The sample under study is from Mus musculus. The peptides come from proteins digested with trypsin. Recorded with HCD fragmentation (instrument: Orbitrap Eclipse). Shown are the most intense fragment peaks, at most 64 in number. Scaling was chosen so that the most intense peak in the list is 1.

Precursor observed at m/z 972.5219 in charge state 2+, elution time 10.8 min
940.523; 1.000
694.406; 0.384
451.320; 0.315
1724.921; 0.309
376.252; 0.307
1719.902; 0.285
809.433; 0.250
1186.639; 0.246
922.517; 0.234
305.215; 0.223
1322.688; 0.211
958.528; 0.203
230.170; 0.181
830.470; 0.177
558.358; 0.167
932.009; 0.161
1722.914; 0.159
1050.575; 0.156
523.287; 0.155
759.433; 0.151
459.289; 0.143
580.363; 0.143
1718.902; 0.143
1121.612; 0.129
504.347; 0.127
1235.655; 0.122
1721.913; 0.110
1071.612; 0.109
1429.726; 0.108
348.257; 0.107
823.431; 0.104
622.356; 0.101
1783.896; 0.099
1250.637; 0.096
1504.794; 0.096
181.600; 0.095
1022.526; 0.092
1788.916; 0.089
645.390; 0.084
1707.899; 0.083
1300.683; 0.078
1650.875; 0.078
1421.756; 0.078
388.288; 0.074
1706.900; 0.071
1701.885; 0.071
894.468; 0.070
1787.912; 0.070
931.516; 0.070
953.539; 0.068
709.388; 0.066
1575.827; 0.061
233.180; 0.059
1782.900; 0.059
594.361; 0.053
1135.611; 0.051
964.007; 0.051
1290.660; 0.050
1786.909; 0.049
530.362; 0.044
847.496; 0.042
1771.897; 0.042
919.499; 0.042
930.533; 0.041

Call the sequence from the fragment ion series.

Precursor (2+) at m/z 972.5219: neutral mass 1943.029 Da.

The y ladder begins at 19.018 (water plus a proton) and is read from the C-terminus:
y1 451.320: +432.302 = K(+304.21)
y2 580.363: +129.043 = E
y3 694.406: +114.043 = N
y4 809.433: +115.027 = D
y5 922.517: +113.084 = L/I
y6 1050.575: +128.058 = Q
y7 1121.612: +71.037 = A
y8 1235.655: +114.043 = N
y9 1322.688: +87.033 = S
y10 1421.756: +99.068 = V
Mass difference, last y ion to MH+: 522.28 = a gap consistent with A + M(+15.99), or M + S, after taking off the terminal +304.21

The b-ion series, read from the N-terminus, with a start of 1.007 (one proton):
b1 376.252: +375.245 = A with the terminal +304.21
b2 523.287: +147.035 = M(+15.99)
b3 622.356: +99.069 = V
b4 709.388: +87.032 = S
b5 823.431: +114.043 = N
b6 894.468: +71.037 = A
b7 1022.526: +128.058 = Q
b8 1135.611: +113.085 = L/I
b9 1250.637: +115.026 = D
Difference between MH+ less water and the last b ion: 675.39 = a gap of unknown composition

The matched peptide reads (+304.21)-AM(+15.99)VSNAQLDNEK(+304.21) and has a calculated mass of 1943.028 Da. Telling L from I takes more than these masses.

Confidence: high, 99%
Fragment assignments: cleaved tag = 305.215, a1 = 348.257, b1 = 376.252, y1 = 451.320, b2-CH4SO = 459.289, b2 = 523.287, b3-CH4SO = 558.358, y2 = 580.363, a3 = 594.361, b3 = 622.356, b4-CH4SO = 645.390, y3 = 694.406, b4 = 709.388, b5-CH4SO = 759.433, y4 = 809.433, b5 = 823.431, b6-CH4SO = 830.470, b6 = 894.468, y5 = 922.517, prec-CH4SO++ = 940.523, b7-CH4SO = 958.528, prec-NH3++ = 964.007, b7 = 1022.526, y6 = 1050.575, b8-CH4SO = 1071.612, y7 = 1121.612, b8 = 1135.611, b9-CH4SO = 1186.639, y8 = 1235.655, b9 = 1250.637, b10-CH4SO = 1300.683, y9 = 1322.688, y10 = 1421.756, b11-CH4SO = 1429.726, y11-CH4SO = 1504.794